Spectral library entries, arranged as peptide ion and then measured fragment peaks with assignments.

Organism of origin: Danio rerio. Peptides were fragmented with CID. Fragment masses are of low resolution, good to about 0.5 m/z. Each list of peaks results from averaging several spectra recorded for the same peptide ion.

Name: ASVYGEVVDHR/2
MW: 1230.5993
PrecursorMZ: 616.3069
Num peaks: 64
240.00 172
259.20 149
294.00 147
312.20 999 y2+
313.20 139
358.20 169
391.20 171
427.40 270 y3+
450.00 100
462.20 270
479.40 176
487.80 373 y8++
488.20 266
502.40 229
508.20 145
526.40 307 y4+
536.80 144
537.80 220
538.40 137
551.60 141
558.80 155
561.40 168
572.40 154
573.80 166
575.80 329
576.40 340
576.80 210
578.20 158
579.20 114
580.00 150
580.60 130
582.40 187
584.80 144
585.20 183
587.60 107
592.80 147
594.80 187
598.20 156
598.80 274
599.40 195
600.40 135
605.00 130
606.40 868
606.80 561
607.40 776
607.80 881
608.40 699
608.80 433
609.40 195
610.00 176
610.60 204
611.20 160
611.60 192
625.40 238 y5+
716.40 157
729.40 182
736.40 107 y6-H2O+
753.40 179
754.40 283 y6+
811.40 864 y7+
812.40 359 y7+ iso1
974.60 353 y8+
1057.60 104 b10+
1068.60 115
Certainty: very high, 99%

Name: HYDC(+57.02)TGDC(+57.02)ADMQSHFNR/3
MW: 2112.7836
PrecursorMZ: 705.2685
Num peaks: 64
289.00 168 y2+
300.80 467 b2+
370.60 219
397.80 212
398.20 236
416.00 180 b3+
436.20 255 y3+
459.40 259
460.00 418
461.20 191
573.40 238 y4+
574.20 210
624.60 198
625.20 189
633.20 423 y10++
633.80 547
643.00 180
654.60 219
660.20 574 y5+
661.20 266 y5+ iso1
675.00 218
686.60 235
693.60 324
694.40 273
695.00 201
699.60 999 prec-H2O+++
701.60 170
702.60 202
770.40 170
771.20 199 b13++ or y6-NH3+
788.20 283 y6+
789.40 215
831.00 168
831.40 216
840.40 206
841.40 261
842.20 180
849.20 326 b7+
849.60 404 y14++
850.20 299
851.20 242
898.20 226
898.80 256
899.20 237
899.80 256
900.40 202
907.40 830 y15++
908.00 742
909.00 208
913.20 217 b15++
913.60 185
919.40 313 y7+
920.40 255
970.60 231 b16++
971.60 253
988.80 576 y16++
989.20 550
989.80 293
990.20 226
990.60 282
1034.40 233 y8+
1195.40 214 b10+
1196.40 212
1197.40 165
Certainty: very high, 99%